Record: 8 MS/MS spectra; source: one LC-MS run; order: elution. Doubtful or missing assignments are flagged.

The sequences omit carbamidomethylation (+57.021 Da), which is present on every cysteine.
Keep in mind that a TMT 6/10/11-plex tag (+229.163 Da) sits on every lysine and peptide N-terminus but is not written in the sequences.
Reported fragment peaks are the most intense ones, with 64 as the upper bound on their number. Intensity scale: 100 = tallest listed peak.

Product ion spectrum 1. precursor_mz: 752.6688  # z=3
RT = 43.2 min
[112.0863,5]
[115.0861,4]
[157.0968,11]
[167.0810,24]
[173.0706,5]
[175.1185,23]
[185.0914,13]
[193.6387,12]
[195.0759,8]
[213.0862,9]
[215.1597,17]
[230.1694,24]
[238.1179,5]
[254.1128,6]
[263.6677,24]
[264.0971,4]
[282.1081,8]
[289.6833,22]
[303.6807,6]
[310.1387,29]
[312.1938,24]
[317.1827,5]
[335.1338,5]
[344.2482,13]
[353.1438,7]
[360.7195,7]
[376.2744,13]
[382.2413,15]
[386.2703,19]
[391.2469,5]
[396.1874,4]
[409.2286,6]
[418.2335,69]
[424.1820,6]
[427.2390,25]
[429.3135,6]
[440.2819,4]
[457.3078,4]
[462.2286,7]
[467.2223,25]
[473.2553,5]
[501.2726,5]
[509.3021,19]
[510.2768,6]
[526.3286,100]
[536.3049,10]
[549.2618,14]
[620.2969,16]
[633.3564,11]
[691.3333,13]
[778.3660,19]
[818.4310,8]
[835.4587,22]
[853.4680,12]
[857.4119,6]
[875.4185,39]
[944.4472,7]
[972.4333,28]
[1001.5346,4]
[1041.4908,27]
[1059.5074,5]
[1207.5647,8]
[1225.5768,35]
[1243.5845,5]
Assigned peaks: y1 at 175.1185; y4 at 462.2286; y5 at 549.2618; y6 at 620.2969; y7 at 691.3333; y8 at 778.3660; y9 at 875.4185; b1 at 386.2703; b1 2+ at 193.6387; b2 at 457.3078; b6 2+ at 467.2223; y9-H2O at 857.4119; y10-H3PO4 at 944.4472; y11-H3PO4 at 1041.4908; y13-H3PO4 at 1225.5768; b2-NH3 at 440.2819; b3-H3PO4 at 526.3286; b3-H3PO4 2+ at 263.6677; b4-H3PO4 2+ at 312.1938; b5-H3PO4 2+ at 360.7195; b6-H3PO4 at 835.4587; b6-H3PO4 2+ at 418.2335; b8-H3PO4 2+ at 510.2768; a2 at 429.3135; internal PS-CO at 157.0968; internal PS-H2O at 167.0810; internal PS at 185.0914; internal PD at 213.0862; internal PPD at 310.1387; R-NH3 immonium at 112.0863; whole tag at 230.1694
Candidates:
  RAS(+79.97)PPDPSPS(+79.97)PSAASASER: 0.95
Elemental formula: C84[13C]4H145N26[15N]O38P2; Protein match: Little elongation complex subunit 1 (ICE1, Q9Y2F5); Location: 1690-1708; Observed mass: 2254.985 Da; Order not shown by the fragments: S3-D6, P7-S10, A16-E18

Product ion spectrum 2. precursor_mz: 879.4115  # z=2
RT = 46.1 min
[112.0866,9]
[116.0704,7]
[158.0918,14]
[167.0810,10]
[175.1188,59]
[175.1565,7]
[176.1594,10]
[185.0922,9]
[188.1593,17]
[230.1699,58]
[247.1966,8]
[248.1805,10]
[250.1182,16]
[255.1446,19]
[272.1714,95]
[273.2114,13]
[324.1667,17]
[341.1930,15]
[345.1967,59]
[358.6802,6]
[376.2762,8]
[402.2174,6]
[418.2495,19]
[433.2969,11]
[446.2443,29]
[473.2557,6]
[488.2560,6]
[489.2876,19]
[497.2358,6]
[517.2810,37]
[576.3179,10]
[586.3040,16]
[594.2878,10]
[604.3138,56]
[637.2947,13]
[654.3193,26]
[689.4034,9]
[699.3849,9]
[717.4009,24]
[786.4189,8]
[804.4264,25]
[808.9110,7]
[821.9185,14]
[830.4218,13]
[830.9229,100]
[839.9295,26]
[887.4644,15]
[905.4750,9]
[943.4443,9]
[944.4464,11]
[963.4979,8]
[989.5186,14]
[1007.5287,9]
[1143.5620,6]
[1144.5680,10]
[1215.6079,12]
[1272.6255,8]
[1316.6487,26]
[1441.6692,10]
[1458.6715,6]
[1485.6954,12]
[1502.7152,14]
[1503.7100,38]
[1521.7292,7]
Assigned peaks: y1 at 175.1188; y2 at 272.1714; b1 at 345.1967; b2 at 446.2443; b3 at 517.2810; b4 at 604.3138; b5 at 717.4009; b6 at 804.4264; b7 at 905.4750; y1-NH3 at 158.0918; y2-NH3 at 255.1446; y3-H3PO4 at 341.1930; y6-H3PO4 at 654.3193; y9-H3PO4 at 943.4443; y11-H3PO4 at 1143.5620; b4-H2O at 586.3040; b5-H2O at 699.3849; b6-H2O at 786.4189; b7-H2O at 887.4644; a2 at 418.2495; a3 at 489.2876; a4 at 576.3179; a5 at 689.4034; parent-H3PO4 2+ at 830.4218; internal PS-H2O at 167.0810; internal PS at 185.0922; R-NH3 immonium at 112.0866; whole tag at 230.1699; y9-H3PO4 M+1 at 944.4464
Candidates:
  DTASLSTTPSES(+79.97)PR: 0.98
Elemental formula: C66[13C]4H118N18[15N]O31P; Protein match: Gephyrin (GPHN, Q9NQX3); Location: 259-272; Observed mass: 1756.808 Da; Order not shown by the fragments: T8-S12

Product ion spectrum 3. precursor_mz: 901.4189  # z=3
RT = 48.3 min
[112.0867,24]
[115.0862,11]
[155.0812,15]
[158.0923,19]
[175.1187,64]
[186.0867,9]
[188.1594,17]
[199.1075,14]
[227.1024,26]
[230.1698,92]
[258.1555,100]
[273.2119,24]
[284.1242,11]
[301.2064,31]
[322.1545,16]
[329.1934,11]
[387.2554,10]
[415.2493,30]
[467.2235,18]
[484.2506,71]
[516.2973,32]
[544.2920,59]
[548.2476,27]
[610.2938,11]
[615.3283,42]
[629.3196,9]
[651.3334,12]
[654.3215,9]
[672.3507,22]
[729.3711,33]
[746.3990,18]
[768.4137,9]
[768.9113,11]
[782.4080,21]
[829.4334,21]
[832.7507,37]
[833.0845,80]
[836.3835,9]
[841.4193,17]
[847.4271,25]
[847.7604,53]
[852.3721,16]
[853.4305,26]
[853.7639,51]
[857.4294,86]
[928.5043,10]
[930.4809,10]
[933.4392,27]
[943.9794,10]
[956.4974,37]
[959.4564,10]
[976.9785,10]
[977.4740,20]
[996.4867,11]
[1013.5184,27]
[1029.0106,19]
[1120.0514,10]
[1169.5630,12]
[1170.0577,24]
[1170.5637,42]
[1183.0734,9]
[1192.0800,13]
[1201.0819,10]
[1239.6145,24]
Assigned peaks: y1 at 175.1187; y2 at 322.1545; y4 at 548.2476; b1 at 301.2064; b2 at 415.2493; b3 at 544.2920; b4 at 615.3283; b5 at 672.3507; b6 at 729.3711; b7 at 857.4294; b8 at 956.4974; b9 at 1013.5184; b11 at 1239.6145; b14 2+ at 782.4080; b17 2+ at 943.9794; y1-NH3 at 158.0923; y2-CH4SO at 258.1555; y4-CH4SO at 484.2506; b9-NH3 at 996.4867; b19-H3PO4 2+ at 1029.0106; a1 at 273.2119; a2 at 387.2554; a3 at 516.2973; a7 at 829.4334; a8 at 928.5043; internal AGG at 186.0867; internal GPE at 284.1242; R-NH3 immonium at 112.0867; whole tag at 230.1698
Candidates:
  ANEAGGQVGPEAPRPPETS(+79.97)PEM(+15.99)R: 0.85
  ANEAGGQVGPEAPRPPET(+79.97)SPEM(+15.99)R: 0.10
Localization is not certain.
Elemental formula: C106[13C]4H178N32[15N]O42PS; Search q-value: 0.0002; Protein match: EH domain-binding protein 1-like protein 1 (EHBP1L1, Q8N3D4); Location: 267-289; Observed mass: 2701.235 Da; Order not shown by the fragments: P10-E11, A12-R14, P15-E17, T18-S19, P20-E21

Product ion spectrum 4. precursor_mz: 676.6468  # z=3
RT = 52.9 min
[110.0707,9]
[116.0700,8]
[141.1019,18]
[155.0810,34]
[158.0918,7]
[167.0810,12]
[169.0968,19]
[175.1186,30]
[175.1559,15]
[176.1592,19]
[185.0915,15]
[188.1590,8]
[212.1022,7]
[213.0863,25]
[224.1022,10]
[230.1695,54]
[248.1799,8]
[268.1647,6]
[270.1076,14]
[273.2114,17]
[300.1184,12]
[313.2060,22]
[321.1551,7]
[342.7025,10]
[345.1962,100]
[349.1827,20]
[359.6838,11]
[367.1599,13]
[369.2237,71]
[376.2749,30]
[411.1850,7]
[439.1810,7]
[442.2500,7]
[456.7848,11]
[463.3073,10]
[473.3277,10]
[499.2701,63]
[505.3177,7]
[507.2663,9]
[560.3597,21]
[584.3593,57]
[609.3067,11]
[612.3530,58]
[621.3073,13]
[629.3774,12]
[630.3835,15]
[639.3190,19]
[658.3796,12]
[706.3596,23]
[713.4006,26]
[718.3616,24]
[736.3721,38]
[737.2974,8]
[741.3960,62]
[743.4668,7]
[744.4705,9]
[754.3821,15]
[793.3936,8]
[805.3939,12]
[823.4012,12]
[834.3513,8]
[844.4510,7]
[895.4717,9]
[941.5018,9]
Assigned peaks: y1 at 175.1186; y3 at 369.2237; y7 at 737.2974; y8 at 834.3513; b1 at 345.1962; b2 at 442.2500; b3 at 499.2701; b4 at 612.3530; b5 at 741.3960; b7 at 895.4717; y1-NH3 at 158.0918; y7-H3PO4 at 639.3190; y8-H3PO4 at 736.3721; y9-H3PO4 at 823.4012; a4 at 584.3593; a5 at 713.4006; internal PGG at 212.1022; internal PGL at 268.1647; internal GPD at 270.1076; internal PDS at 300.1184; internal PGPD at 367.1599; whole tag at 230.1695
Candidates:
  DPGLEPGPDSPGGSS(+79.97)PPR: 0.85
  DPGLEPGPDSPGGS(+79.97)SPPR: 0.15
Localization is not certain.
Elemental formula: C80[13C]4H132N22[15N]O33P; Protein match: Piezo-type mechanosensitive ion channel component 1 (PIEZO1, Q92508); Location: 1382-1399; Observed mass: 2026.919 Da; Order not shown by the fragments: P6-G7, P8-S10, G12-S15

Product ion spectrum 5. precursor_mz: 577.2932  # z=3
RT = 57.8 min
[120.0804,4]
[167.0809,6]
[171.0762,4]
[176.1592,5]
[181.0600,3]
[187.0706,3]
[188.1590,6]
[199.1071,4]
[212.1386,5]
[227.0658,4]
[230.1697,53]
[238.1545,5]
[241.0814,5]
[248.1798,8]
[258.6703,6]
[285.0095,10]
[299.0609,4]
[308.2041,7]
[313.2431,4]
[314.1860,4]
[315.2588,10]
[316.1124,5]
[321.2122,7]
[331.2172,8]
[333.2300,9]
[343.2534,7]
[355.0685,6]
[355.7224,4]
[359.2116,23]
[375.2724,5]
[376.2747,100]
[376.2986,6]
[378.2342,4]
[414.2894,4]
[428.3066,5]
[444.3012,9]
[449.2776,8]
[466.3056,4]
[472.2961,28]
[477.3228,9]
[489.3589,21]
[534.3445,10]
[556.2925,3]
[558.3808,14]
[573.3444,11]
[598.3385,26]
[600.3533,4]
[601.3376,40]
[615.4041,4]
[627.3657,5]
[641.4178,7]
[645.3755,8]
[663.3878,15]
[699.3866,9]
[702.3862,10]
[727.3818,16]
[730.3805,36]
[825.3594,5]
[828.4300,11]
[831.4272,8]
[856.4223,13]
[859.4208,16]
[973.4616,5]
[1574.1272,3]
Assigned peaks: y1 at 376.2747; y2 at 489.3589; b1 at 359.2116; b2 at 472.2961; b3 at 601.3376; b4 at 730.3805; b5 at 859.4208; b6 at 973.4616; y3-H3PO4 at 558.3808; a1 at 331.2172; a2 at 444.3012; a3 at 573.3444; a4 at 702.3862; a5 at 831.4272; whole tag at 230.1697
Candidates:
  ELEEENTS(+79.97)LK: 0.90
  ELEEENT(+79.97)SLK: 0.05
Localization is not certain.
Elemental formula: C65[13C]8H123N14[15N]2O29P; Protein match: Pericentrin (PCNT, O95613); Location: 1696-1705; Observed mass: 1728.858 Da; Order not shown by the fragments: T7-S8

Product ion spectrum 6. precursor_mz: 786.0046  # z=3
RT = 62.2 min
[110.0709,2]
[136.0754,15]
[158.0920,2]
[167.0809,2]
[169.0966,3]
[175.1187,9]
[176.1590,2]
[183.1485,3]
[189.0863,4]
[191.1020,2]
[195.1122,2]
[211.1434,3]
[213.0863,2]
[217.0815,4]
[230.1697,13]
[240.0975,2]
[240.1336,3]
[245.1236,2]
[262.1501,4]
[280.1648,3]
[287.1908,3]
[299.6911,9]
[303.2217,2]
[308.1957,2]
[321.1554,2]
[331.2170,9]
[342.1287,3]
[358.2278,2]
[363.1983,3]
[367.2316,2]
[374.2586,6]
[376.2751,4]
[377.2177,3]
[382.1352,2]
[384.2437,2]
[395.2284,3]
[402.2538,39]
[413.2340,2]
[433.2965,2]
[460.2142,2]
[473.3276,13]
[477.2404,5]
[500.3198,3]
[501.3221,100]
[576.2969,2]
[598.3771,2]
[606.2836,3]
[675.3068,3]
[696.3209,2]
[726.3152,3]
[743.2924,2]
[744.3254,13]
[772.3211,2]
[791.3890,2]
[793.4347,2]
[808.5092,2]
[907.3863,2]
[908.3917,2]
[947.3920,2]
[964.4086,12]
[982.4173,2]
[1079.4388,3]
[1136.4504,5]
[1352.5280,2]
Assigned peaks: y1 at 175.1187; y2 at 262.1501; y3 at 363.1983; y4 at 477.2404; y5 at 606.2836; b1 at 331.2170; b2 at 402.2538; b3 at 501.3221; b4 at 598.3771; b6 at 808.5092; y1-NH3 at 158.0920; y2-NH3 at 245.1236; y4-NH3 at 460.2142; y6-H3PO4 at 675.3068; y9-H3PO4 at 982.4173; y18-H3PO4 2+ at 964.4086; b2-H2O at 384.2437; a1 at 303.2217; a2 at 374.2586; a3 at 473.3276; internal PL-CO at 183.1485; internal TS at 189.0863; internal PP at 195.1122; internal PL at 211.1434; internal PPL at 308.1957; Y immonium at 136.0754; whole tag at 230.1697
Candidates:
  TAVPPLS(+79.97)EGDGYSS(+79.97)ENTSR: 0.60
  TAVPPLS(+79.97)EGDGYS(+79.97)SENTSR: 0.25
Localization is not certain.
Protein match: Histone-lysine N-methyltransferase SETD2 (SETD2, Q9BYW2); Location: 1832-1850; Observed mass: 2354.992 Da

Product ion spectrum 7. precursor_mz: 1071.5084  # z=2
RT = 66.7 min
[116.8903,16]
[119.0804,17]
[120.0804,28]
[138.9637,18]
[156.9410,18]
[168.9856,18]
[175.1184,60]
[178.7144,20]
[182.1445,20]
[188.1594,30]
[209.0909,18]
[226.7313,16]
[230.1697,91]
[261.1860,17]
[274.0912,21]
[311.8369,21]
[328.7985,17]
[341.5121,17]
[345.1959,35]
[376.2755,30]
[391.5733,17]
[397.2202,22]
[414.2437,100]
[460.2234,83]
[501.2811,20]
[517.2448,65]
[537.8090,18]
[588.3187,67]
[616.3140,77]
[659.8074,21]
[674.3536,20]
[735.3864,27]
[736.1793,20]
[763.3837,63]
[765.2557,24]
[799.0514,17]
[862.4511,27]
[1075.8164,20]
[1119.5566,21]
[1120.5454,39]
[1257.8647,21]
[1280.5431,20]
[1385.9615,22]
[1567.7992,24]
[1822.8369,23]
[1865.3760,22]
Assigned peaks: y1 at 175.1184; y4 at 414.2437; y5 at 501.2811; b1 at 345.1959; b2 at 460.2234; b3 at 517.2448; b4 at 616.3140; b5 at 763.3837; b6 at 862.4511; b8 at 1119.5566; y4-NH3 at 397.2202; a4 at 588.3187; a5 at 735.3864; F immonium at 120.0804; whole tag at 230.1697
Candidates:
  DDGVFVQEVT(+79.97)QNSPAAR: 0.55
  DDGVFVQEVTQNS(+79.97)PAAR: 0.40
Localization is not certain.
Protein match: Neuroblast differentiation-associated protein AHNAK (AHNAK, Q09666); Location: 29-45; Observed mass: 2141.002 Da

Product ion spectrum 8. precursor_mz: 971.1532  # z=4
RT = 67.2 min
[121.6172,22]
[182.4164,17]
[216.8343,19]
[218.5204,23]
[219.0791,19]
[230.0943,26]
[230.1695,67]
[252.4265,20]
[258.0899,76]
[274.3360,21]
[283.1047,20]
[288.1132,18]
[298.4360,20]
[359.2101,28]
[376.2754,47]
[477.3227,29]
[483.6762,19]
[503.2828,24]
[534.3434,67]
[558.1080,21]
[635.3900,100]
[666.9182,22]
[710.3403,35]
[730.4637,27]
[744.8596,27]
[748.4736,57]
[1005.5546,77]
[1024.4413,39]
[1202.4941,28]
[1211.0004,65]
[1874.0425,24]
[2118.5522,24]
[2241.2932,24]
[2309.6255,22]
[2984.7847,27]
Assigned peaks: y1 at 376.2754; y2 at 477.3227; y3 at 534.3434; y4 at 635.3900; y5 at 748.4736; y7 at 1005.5546; y7 2+ at 503.2828; b1 at 359.2101; y5-H2O at 730.4637; b8-H3PO4 2+ at 710.3403; internal PC-CO at 230.0943; internal PC at 258.0899; whole tag at 230.1695
Candidates:
  EET(+79.97)ESKCDS(+79.97)EGEEDEEDMEPCLTGTK: 0.55
  EETES(+79.97)KCDS(+79.97)EGEEDEEDMEPCLTGTK: 0.20
  EET(+79.97)ES(+79.97)KCDSEGEEDEEDMEPCLTGTK: 0.15
Localization is not certain.
Protein match: AT-rich interactive domain-containing protein 4A (ARID4A, P29374); Location: 553-578; Observed mass: 3880.584 Da

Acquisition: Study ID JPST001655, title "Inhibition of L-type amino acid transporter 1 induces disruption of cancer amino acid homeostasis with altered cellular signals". The sample originates from Homo sapiens. Phosphoproteomics of three human biliary tract cancer cell lines treated briefly with the LAT1 inhibitor JPH203 versus untreated controls. Cells were treated for 15 or 30 minutes to find immediate phosphorylation signaling changes. Experimental condition: material: biliary tract cancer cells; strain: KKU-100; time: 30 min; extract: Fe(III)-IMAC phosphopeptide enrichment. Digestion of the proteins employed trypsin. The measurements were made on Q Exactive.